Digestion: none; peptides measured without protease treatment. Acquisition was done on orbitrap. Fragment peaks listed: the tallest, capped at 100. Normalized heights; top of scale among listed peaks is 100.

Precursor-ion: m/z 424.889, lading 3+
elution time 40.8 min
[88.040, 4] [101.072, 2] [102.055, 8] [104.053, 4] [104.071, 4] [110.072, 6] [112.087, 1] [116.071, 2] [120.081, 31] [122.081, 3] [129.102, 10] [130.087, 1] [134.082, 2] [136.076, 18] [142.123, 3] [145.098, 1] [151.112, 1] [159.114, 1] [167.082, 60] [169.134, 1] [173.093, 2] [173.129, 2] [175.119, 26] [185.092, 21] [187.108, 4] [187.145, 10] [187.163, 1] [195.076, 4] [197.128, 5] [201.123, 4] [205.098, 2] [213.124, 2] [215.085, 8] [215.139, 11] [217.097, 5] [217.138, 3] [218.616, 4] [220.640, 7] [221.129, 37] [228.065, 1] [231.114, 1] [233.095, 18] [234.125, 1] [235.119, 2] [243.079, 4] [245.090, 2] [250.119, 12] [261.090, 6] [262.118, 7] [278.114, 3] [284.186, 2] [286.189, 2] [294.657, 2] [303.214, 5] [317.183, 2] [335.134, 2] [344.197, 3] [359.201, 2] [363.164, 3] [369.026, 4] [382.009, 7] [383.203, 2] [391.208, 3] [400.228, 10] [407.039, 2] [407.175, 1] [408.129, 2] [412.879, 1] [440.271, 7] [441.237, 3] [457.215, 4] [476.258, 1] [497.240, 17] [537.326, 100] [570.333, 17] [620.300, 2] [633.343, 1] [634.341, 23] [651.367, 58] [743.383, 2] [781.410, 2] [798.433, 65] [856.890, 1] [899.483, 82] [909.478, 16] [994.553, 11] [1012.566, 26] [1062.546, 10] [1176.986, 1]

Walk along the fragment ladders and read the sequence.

Precursor at m/z 424.889 and 3+, hence neutral mass 1271.645 Da.

y series (read from the C-terminus; start 19.018, water plus a proton):
y1 175.119: +156.101 = R
y2 303.214: +128.095 = K
y3 440.271: +137.057 = H
y4 537.326: +97.055 = P
y5 651.367: +114.041 = N
y6 798.433: +147.066 = F
y7 899.483: +101.050 = T
y8 1012.566: +113.083 = L/I
From the end of the y ladder to the whole peptide (MH+): 260.09 = a gap that could be E + M

What the steps support is {260.09}LTFNPHKR; they leave the rest open. Any L could be I.

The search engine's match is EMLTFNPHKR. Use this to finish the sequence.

260.09 Da is EM, whose residues add up to 260.083.
Peptide mass: 1271.644 Da (calculated).

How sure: confident, 99%
Matched peaks:
  102.055 a1
  104.053 imm. M
  110.072 imm. H
  112.087 imm. R-NH3
  120.081 imm. F
  175.119 y1
  187.145 int(LT-CO)
  197.128 int(LT-H2O)
  215.139 int(LT)
  220.640 y3++
  233.095 a2
  234.125 int(FN-CO)
  235.119 int(PH)
  243.079 b2-H2O
  261.090 b2
  262.118 int(FN)
  286.189 y2-NH3
  303.214 y2
  363.164 int(TFN)
  391.208 y6-NH3++
  440.271 y3
  441.237 y7-H2O++
  457.215 b4-H2O
  537.326 y4
  634.341 y5-NH3
  651.367 y5
  781.410 y6-NH3
  798.433 y6
  899.483 y7
  994.553 y8-H2O
  1012.566 y8